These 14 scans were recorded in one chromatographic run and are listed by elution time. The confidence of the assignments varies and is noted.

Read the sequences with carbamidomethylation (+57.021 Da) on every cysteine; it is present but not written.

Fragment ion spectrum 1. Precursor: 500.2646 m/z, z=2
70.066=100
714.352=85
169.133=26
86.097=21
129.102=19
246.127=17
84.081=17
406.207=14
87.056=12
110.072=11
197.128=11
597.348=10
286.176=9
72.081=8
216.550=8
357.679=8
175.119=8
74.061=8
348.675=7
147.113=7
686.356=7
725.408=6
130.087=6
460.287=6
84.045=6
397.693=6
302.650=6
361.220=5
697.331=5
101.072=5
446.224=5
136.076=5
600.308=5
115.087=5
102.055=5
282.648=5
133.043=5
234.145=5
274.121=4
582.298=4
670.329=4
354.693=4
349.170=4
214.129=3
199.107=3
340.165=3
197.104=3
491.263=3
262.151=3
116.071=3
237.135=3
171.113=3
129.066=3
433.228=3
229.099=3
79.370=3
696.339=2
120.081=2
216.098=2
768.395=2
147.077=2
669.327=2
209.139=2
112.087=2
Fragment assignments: 72.081 imm. V | 84.045 imm. Q-NH3 | 86.097 imm. L/I | 101.072 imm. Q | 110.072 imm. H | 112.087 imm. R-NH3 | 133.043 a1 | 175.119 y1 | 246.127 a2 | 262.151 y2 | 274.121 b2 | 354.693 y6-NH3^2+ | 361.220 y3 | 460.287 y4 | 597.348 y5 | 725.408 y6
First choice: CLQHVVSR via the M+1 peak (high, 90%)
Precursor neutral mass: 998.515 Da (M+1 peak)

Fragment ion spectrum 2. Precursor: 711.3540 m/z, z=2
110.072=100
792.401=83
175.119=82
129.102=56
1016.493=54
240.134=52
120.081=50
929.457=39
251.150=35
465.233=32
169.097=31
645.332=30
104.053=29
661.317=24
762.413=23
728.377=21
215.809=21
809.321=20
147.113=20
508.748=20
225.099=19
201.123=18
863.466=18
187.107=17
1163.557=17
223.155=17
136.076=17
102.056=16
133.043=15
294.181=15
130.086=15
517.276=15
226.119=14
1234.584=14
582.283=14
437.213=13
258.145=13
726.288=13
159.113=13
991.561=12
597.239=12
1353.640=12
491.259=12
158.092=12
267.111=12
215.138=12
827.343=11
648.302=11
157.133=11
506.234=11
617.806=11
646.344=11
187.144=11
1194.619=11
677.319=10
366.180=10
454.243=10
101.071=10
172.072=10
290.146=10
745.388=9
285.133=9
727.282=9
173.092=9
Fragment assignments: 101.071 imm. Q | 110.072 imm. H | 120.081 imm. F | 158.092 y1-NH3 | 159.113 a2 | 169.097 b2-H2O | 175.119 y1 | 187.107 b2 | 225.099 int SH | 240.134 b3-H2O | 258.145 b3 | 285.133 int HF | 290.146 y2 | 465.233 y7^2+ | 508.748 y8^2+ | 517.276 y4 | 582.283 y9^2+ | 617.806 y10^2+ | 645.332 y5 | 661.317 y11^2+ | 792.401 y6 | 929.457 y7 | 1016.493 y8 | 1163.557 y9
First choice: VSAFSHFQNIDR via the M+1 peak (very high, 99%)
Precursor neutral mass: 1420.693 Da (M+1 peak)

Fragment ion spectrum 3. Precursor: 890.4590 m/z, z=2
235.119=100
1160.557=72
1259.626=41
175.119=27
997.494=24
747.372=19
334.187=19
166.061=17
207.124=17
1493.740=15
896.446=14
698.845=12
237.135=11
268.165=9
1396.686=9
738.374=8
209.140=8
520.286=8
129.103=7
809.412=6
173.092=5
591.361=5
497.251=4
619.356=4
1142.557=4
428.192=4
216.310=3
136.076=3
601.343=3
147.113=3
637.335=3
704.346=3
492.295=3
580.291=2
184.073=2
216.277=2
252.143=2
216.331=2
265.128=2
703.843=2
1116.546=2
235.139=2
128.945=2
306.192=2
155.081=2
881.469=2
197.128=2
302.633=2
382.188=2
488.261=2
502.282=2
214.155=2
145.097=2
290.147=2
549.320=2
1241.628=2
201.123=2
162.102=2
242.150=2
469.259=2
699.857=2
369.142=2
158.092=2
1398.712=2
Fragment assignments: 136.076 imm. Y | 145.097 a2 | 155.081 b2-H2O | 158.092 y1-NH3 | 173.092 b2 | 175.119 y1 | 201.123 int TV | 207.124 int PH-CO | 209.140 int HV-CO | 235.119 int PH | 237.135 int HV | 268.165 b3-H2O | 290.147 y2 | 334.187 int PHV | 492.295 a5 | 497.251 int PHVY | 502.282 b5-H2O | 520.286 b5 | 591.361 a6 | 601.343 b6-H2O | 619.356 b6 | 637.335 y5 | 698.845 y12^2+ | 738.374 y6 | 747.372 y13^2+ | 809.412 y7 | 896.446 y8 | 997.494 y9 | 1160.557 y10 | 1259.626 y11 | 1396.686 y12 | 1493.740 y13
First choice: ATIPHVYTSATFTVDR via the M+1 peak (very high, 99%)
Precursor neutral mass: 1778.903 Da (M+1 peak)

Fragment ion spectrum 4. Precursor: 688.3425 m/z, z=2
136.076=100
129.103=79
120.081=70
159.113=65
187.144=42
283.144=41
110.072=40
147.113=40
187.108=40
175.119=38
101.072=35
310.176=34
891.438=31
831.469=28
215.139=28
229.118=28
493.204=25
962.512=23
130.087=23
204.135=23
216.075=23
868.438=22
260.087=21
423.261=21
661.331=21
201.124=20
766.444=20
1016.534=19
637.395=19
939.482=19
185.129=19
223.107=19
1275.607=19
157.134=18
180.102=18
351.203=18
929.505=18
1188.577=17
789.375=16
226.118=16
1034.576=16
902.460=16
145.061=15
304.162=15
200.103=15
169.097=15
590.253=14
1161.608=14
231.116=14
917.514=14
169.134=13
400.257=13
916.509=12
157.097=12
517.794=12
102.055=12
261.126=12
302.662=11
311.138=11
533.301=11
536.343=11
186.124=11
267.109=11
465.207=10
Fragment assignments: 102.055 imm. E | 129.103 y1-H2O | 130.087 y1-NH3 | 136.076 imm. Y | 147.113 y1 | 159.113 a2 | 169.097 b2-H2O | 187.108 b2 | 226.118 b3-H2O | 260.087 int SGD | 310.176 y2 | 423.261 y3 | 536.343 y4 | 637.395 y5 | 766.444 y6 | 929.505 y7 | 1016.534 y8 | 1188.577 y10 | 1275.607 y11
First choice: VSGDSYETLLYK via the M+1 peak (very high, 99%)
Precursor neutral mass: 1374.670 Da (M+1 peak)

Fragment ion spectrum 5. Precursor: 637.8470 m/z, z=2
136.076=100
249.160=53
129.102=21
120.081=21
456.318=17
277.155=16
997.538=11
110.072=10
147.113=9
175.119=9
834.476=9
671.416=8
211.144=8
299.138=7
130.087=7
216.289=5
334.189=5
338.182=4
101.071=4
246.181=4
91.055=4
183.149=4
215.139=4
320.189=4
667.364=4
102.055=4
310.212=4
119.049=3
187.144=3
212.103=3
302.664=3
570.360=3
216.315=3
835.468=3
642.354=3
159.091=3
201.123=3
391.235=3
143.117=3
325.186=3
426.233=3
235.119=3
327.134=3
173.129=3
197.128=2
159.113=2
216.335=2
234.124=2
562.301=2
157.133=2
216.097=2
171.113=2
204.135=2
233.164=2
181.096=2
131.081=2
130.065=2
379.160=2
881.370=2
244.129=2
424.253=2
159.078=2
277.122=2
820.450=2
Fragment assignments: 129.102 y1-H2O | 130.087 y1-NH3 | 136.076 imm. Y | 147.113 y1 | 183.149 int PL-CO | 211.144 int PL | 212.103 int NP | 216.097 int TN | 246.181 y2 | 249.160 a2 | 277.155 b2 | 299.138 int YY-CO | 310.212 int PLV | 325.186 int NPL | 327.134 int YY | 379.160 int YTN | 424.253 int NPLV | 426.233 int TNPL | 456.318 y4 | 570.360 y5 | 834.476 y7 | 997.538 y8
First choice: YLYYTNPLVK via the M+1 peak (very high, 99%)
Precursor neutral mass: 1273.679 Da (M+1 peak)

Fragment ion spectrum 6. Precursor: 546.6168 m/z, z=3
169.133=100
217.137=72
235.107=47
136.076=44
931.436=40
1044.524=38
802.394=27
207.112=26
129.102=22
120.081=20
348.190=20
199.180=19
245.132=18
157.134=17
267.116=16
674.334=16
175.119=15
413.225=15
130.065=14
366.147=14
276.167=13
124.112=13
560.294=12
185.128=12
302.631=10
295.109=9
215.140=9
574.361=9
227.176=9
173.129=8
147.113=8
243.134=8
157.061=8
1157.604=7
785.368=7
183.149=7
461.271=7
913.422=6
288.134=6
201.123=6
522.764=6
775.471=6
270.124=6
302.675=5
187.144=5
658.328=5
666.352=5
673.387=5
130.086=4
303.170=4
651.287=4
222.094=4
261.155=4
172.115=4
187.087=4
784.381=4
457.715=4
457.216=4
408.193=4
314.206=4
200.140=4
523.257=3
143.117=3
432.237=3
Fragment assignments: 120.081 imm. F | 136.076 imm. Y | 157.134 int AI-CO | 175.119 y1 | 185.128 int AI | 199.180 int IL-CO | 207.112 int YA-CO | 215.140 int LE-CO | 217.137 a2 | 227.176 int IL | 235.107 int YA | 243.134 int LE | 245.132 b2 | 267.116 int MY-CO | 276.167 y2 | 295.109 int MY | 348.190 int YAI | 366.147 int MYA | 408.193 b3 | 413.225 y3 | 457.216 y7-H2O^2+ | 457.715 y7-H2O^2+ isotope | 522.764 y8^2+ | 560.294 y4 | 674.334 y5 | 784.381 y6-H2O | 785.368 y6-NH3 | 802.394 y6 | 913.422 y7-H2O | 931.436 y7 | 1044.524 y8 | 1157.604 y9
First choice: IMYAILEQNFHTR via the M+2 peak (very high, 99%)
Precursor neutral mass: 1636.829 Da (M+2 peak)

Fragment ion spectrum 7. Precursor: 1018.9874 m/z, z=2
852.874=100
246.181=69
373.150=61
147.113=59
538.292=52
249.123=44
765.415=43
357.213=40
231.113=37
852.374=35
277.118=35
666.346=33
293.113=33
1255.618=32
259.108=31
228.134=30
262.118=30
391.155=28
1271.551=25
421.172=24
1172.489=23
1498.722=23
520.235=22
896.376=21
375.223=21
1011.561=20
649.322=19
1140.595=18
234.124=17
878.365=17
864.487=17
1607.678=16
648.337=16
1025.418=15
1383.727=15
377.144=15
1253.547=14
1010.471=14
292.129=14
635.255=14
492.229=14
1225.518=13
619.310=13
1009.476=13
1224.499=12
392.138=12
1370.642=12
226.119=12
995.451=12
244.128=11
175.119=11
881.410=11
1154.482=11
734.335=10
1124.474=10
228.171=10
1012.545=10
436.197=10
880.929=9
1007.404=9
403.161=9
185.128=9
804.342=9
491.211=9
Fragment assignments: 147.113 y1 | 228.134 int VQ | 228.171 y2-H2O | 234.124 int FN-CO | 244.128 int DK | 246.181 y2 | 249.123 a2 | 259.108 b2-H2O | 262.118 int FN | 277.118 b2 | 292.129 int QY | 293.113 int YE | 357.213 y3-H2O | 373.150 b3-H2O | 375.223 y3 | 377.144 int NFD | 391.155 b3 | 403.161 int QYE-H2O | 421.172 int QYE | 491.211 int DEFV | 538.292 y4 | 619.310 y10-H2O^2+ | 635.255 b5-H2O | 648.337 y5-H2O | 649.322 y5-NH3 | 666.346 y5 | 765.415 y6 | 864.487 y7 | 878.365 b7-H2O | 896.376 b7 | 1007.404 b8-H2O | 1009.476 precursor-H2O^2+ | 1011.561 y8 | 1025.418 b8 | 1140.595 y9 | 1154.482 b9-H2O | 1172.489 b9 | 1253.547 b10-H2O | 1255.618 y10 | 1271.551 b10 | 1370.642 b11 | 1383.727 y11 | 1498.722 y12
First choice: EFNFDKDEFVVQYEVK via the M+1 peak (very high, 99%)
Precursor neutral mass: 2035.960 Da (M+1 peak)

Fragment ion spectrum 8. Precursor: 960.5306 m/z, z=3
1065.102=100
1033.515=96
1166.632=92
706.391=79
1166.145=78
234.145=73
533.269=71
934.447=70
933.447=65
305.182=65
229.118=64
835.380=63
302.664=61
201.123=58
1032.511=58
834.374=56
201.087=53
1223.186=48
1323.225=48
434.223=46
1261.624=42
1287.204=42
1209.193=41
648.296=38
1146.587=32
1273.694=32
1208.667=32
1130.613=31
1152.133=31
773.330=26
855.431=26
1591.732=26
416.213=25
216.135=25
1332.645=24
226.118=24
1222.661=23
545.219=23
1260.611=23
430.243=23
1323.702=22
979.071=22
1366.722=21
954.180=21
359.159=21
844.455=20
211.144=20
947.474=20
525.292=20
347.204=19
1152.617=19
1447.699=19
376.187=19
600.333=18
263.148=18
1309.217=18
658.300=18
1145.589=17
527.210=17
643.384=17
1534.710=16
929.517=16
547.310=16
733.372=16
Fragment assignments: 216.135 y2-H2O | 234.145 y2 | 305.182 y3 | 416.213 y4-H2O | 434.223 y4 | 547.310 y5 | 600.333 y6-H2O | 954.180 precursor-NH3^3+ | 979.071 b17^2+ | 1065.102 b19^2+ | 1130.613 b20^2+ | 1166.145 b21^2+ | 1222.661 b22^2+ | 1287.204 b23^2+
First choice: MAPLIRPLILNRPTQIEGDMAIEASK via the M+2 peak (high, 90%)
Precursor neutral mass: 2878.570 Da (M+2 peak)

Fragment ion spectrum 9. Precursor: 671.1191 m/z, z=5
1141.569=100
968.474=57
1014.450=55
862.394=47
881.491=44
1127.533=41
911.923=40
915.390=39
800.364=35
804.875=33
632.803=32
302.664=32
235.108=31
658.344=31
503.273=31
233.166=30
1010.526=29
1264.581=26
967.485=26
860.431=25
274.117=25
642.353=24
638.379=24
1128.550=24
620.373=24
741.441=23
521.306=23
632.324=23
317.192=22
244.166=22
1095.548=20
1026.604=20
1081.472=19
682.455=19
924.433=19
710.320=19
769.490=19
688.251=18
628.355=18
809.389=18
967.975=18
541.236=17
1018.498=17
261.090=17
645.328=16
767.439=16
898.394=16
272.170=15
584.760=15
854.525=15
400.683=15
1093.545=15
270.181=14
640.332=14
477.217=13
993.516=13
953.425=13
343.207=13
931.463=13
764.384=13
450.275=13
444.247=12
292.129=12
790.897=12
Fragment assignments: 235.108 b2 | 274.117 b3-H2O | 292.129 b3 | 317.192 y3 | 400.683 y6^2+ | 503.273 y4 | 632.803 y10^2+ | 640.332 y5 | 800.364 y6 | 804.875 y13^2+ | 862.394 y14^2+ | 911.923 y15^2+ | 915.390 y7 | 968.474 y16^2+ | 1014.450 y8 | 1127.533 y9 | 1264.581 y10
First choice: FSGAATGQHSWNAVLVDGTWHLVDCHWAAR via the M+2 peak (low, 45%); or FSGAATGQHSWN[Deamidated]AVLVDGTWHLVDCHWAAR via the M+1 peak (low, 40%); or FSGAATGQ[Deamidated]HSWNAVLVDGTWHLVDCHWAAR via the M+1 peak (very low, 5%)
Precursor neutral mass: 3350.559 Da (M+2 peak)

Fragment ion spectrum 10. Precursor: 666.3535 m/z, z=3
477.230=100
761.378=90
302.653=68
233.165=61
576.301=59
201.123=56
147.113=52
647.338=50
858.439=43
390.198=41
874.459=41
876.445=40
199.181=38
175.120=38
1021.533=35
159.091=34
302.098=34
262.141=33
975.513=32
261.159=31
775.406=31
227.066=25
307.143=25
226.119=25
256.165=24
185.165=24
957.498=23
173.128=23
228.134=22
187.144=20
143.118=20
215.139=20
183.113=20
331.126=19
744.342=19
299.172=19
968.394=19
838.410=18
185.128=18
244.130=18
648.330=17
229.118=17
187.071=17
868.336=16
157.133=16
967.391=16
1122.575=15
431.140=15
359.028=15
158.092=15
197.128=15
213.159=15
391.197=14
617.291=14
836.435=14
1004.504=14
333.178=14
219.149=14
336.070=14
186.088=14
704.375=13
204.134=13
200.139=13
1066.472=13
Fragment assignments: 147.113 y1 | 158.092 int NA-CO | 173.128 int TV-CO | 183.113 int TV-H2O | 186.088 int NA | 187.071 int AD | 200.139 int LN-CO | 201.123 int TV | 228.134 int LN | 233.165 a2 | 244.130 y2-H2O | 261.159 b2 | 262.141 y2 | 299.172 int LNA | 331.126 int SGAD | 333.178 y3 | 390.198 y4 | 391.197 int FDK | 477.230 y5 | 576.301 y6 | 647.338 y7 | 744.342 y8-NH3 | 761.378 y8 | 775.406 b7 | 858.439 b8-H2O | 874.459 y9 | 876.445 b8 | 957.498 b9-H2O | 975.513 b9 | 1004.504 y10-NH3 | 1021.533 y10 | 1122.575 b10
First choice: LFDKEAATVFLNAVSGADK via the M+1 peak (very high, 99%)
Precursor neutral mass: 1996.039 Da (M+1 peak)

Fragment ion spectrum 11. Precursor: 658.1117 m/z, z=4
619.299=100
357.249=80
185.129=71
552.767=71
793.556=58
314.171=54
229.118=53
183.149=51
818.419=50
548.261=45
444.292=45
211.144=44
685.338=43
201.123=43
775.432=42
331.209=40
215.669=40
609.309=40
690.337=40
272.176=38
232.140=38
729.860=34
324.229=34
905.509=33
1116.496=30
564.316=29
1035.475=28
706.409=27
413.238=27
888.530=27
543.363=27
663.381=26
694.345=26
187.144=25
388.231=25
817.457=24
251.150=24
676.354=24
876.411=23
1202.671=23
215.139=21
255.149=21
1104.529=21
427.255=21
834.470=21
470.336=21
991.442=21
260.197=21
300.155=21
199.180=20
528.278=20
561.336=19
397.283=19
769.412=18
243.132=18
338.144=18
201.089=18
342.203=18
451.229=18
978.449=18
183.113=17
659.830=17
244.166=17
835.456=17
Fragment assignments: 251.150 b2 | 260.197 y2 | 324.229 int PLL | 357.249 y3 | 397.283 y7^2+ | 470.336 y4 | 552.767 b10^2+ | 609.309 b11^2+ | 659.830 b12^2+ | 694.345 b13-H2O^2+ | 706.409 y13^2+ | 729.860 b14-H2O^2+ | 793.556 y7 | 1104.529 b10
First choice: LHELHMAGTNLTSAMVEPLLLPLK via the M+1 peak (high, 90%)
Precursor neutral mass: 2628.418 Da (M+1 peak)

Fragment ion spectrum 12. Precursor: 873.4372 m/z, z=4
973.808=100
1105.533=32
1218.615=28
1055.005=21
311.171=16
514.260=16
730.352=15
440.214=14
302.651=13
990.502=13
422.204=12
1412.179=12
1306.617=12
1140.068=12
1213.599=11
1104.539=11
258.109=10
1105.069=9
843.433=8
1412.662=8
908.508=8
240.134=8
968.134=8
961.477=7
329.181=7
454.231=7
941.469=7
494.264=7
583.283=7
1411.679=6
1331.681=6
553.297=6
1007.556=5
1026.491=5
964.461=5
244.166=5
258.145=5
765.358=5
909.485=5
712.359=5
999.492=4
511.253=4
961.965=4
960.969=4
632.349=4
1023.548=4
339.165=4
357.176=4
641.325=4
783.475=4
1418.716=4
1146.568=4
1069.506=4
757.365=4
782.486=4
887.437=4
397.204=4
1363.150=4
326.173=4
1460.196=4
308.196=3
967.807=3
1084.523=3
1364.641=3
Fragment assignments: 240.134 int EK-H2O | 258.109 b3 | 258.145 int EK | 308.196 int LPP | 329.181 a4 | 339.165 b4-H2O | 357.176 b4 | 440.214 b5-H2O | 514.260 y4 | 553.297 b6-H2O | 641.325 int PPLGEF | 757.365 y12^2+ | 887.437 y14^2+ | 941.469 y24^3+ | 960.969 y15^2+ | 961.477 y15^2+ isotope | 973.808 y25^3+ | 1026.491 y16^2+ | 1055.005 y17^2+ | 1104.539 y18^2+ | 1140.068 y19^2+ | 1213.599 y20^2+ | 1306.617 y22^2+ | 1363.150 y23^2+ | 1411.679 y24^2+ | 1412.179 y24^2+ isotope | 1460.196 y25^2+
First choice: EAGVTLPPLGEFAVGMFFINEKDRVEEAMHR via the M+1 peak (very high, 99%)
Precursor neutral mass: 3489.720 Da (M+1 peak)

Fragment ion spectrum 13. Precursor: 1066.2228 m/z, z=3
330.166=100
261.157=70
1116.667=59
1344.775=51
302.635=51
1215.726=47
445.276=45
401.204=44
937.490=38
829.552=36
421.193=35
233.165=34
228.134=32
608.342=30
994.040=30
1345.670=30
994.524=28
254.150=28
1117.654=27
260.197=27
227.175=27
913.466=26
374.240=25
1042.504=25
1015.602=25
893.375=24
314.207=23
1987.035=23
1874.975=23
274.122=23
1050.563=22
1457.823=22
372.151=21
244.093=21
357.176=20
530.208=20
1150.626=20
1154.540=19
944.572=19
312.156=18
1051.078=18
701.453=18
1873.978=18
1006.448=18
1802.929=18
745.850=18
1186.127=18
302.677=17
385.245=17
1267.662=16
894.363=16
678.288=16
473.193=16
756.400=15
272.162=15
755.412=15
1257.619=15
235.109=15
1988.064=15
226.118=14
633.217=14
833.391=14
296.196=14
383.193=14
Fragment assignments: 254.150 int ASL-H2O | 260.197 y2 | 272.162 int ASL | 296.196 int SLI-H2O | 312.156 b3-H2O | 314.207 int SLI | 330.166 b3 | 383.193 b4-H2O | 385.245 int ASLI | 401.204 b4 | 701.453 y6 | 829.552 y7 | 937.490 y17^2+ | 944.572 y8 | 994.040 y18^2+ | 1015.602 y9 | 1050.563 y19^2+ | 1116.667 y10 | 1150.626 y21^2+ | 1215.726 y11 | 1267.662 y23^2+ | 1344.775 y12 | 1802.929 y16 | 1873.978 y17 | 1874.975 y17 isotope | 1987.035 y18
First choice: SEIACTYASLILADDDIEVTADKLNTLLK via the M+1 peak (very high, 99%)
Precursor neutral mass: 3195.647 Da (M+1 peak)

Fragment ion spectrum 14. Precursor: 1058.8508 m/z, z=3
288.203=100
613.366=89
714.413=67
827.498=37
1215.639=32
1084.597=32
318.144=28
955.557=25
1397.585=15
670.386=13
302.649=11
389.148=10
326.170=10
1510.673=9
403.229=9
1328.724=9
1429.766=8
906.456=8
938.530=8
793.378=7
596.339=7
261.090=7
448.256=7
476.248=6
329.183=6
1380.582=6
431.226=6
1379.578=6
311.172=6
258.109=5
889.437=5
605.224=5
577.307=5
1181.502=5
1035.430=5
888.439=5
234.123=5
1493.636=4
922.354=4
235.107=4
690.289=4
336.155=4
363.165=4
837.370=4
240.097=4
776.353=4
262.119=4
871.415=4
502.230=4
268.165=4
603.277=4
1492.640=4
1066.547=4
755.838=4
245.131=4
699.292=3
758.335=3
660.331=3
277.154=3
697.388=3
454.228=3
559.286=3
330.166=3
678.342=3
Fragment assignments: 234.123 int NF-CO | 235.107 int YA | 240.097 int EQ-H2O | 245.131 int LM | 258.109 int EQ | 261.090 int ME | 262.119 int NF | 277.154 int IY | 288.203 y2 | 311.172 b3-H2O | 318.144 int YAT-H2O | 326.170 int PLD | 329.183 b3 | 330.166 int TDL | 336.155 int YAT | 363.165 int TNF | 389.148 int DLC | 403.229 y3 | 448.256 a4 | 476.248 b4 | 502.230 int LMEQ | 559.286 b5-H2O | 596.339 y5-NH3 | 613.366 y5 | 660.331 b6-H2O | 678.342 b6 | 697.388 y6-NH3 | 714.413 y6 | 793.378 b7 | 827.498 y7 | 888.439 b8-H2O | 889.437 b8-NH3 | 906.456 b8 | 938.530 y8-NH3 | 955.557 y8 | 1084.597 y9 | 1181.502 b10 | 1215.639 y10 | 1328.724 y11 | 1379.578 b12-H2O | 1380.582 b12-H2O isotope | 1397.585 b12 | 1429.766 y12 | 1493.636 b13-NH3 | 1510.673 b13
First choice: LTNFTTDLCDSEIYATLMEQITPLDLR via the M+1 peak (very high, 99%)
Precursor neutral mass: 3173.531 Da (M+1 peak)

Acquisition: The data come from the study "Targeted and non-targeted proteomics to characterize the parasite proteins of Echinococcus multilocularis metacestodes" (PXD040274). Derived from Echinococcus multilocularis. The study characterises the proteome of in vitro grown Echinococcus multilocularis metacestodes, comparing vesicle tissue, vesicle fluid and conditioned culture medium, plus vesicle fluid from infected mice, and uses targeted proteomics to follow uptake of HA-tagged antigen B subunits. Sample details: material: metacestode vesicle tissue; method: nanoLC C18, Q Exactive, data-dependent label-free. enzyme=trypsin. Fragmented by HCD.